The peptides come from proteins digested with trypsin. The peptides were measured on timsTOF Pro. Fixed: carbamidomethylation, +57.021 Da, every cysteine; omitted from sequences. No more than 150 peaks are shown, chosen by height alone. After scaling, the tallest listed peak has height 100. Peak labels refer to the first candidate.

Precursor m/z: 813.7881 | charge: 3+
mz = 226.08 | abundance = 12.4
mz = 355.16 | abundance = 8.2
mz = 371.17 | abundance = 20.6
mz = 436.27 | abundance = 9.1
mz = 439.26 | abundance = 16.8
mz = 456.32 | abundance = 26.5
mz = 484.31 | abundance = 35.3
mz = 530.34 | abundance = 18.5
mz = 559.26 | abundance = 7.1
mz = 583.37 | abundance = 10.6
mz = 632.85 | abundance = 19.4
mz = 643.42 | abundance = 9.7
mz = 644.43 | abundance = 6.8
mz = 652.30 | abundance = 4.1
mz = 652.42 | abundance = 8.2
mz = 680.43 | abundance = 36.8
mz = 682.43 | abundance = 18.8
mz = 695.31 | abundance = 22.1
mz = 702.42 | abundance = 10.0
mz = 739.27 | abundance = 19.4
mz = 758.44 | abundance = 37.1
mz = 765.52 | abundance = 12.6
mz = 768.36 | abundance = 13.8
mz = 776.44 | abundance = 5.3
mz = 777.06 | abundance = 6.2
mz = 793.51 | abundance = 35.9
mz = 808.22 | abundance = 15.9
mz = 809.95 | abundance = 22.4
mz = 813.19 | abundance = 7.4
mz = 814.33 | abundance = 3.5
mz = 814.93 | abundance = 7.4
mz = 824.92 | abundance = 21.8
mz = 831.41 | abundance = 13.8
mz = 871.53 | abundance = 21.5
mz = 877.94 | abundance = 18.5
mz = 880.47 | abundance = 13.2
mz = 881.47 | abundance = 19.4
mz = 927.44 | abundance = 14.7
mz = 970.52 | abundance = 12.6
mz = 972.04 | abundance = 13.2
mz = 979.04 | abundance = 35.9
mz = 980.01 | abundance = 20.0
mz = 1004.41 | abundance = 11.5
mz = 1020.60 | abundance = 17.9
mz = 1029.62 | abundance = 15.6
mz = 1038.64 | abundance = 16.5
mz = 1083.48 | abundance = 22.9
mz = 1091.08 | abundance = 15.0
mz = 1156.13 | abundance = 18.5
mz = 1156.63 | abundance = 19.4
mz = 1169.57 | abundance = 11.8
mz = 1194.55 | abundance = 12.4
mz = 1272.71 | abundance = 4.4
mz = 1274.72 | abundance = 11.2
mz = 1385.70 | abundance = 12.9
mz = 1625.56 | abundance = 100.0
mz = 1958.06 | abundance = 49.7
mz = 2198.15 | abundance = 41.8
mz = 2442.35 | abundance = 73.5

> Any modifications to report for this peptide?
No, none to report.

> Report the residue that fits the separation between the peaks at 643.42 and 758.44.
The two peaks differ by 115.02; this matches aspartate (D), residue mass 115.03.

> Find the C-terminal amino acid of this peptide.
That is arginine (R).

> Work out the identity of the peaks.
y7++ (436.27), int ELPV (439.26), b4 (484.31), y4 (530.34), b12-NH3++ (632.85), y5 (643.42), y5 iso1 (644.43), b6 (680.43), y6 (758.44), a7 (765.52), b7 (793.51), y7 (871.53), y16++ (880.47), b10-H2O (1020.60), y9 (1029.62), b10 (1038.64), y20-NH3++ (1091.08), y21++ (1156.13), y21++ iso1 (1156.63), y11 (1272.71), y20 (2198.15)

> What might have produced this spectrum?
1. KIELPVITGSENESAIDINKLR (prob. 99%)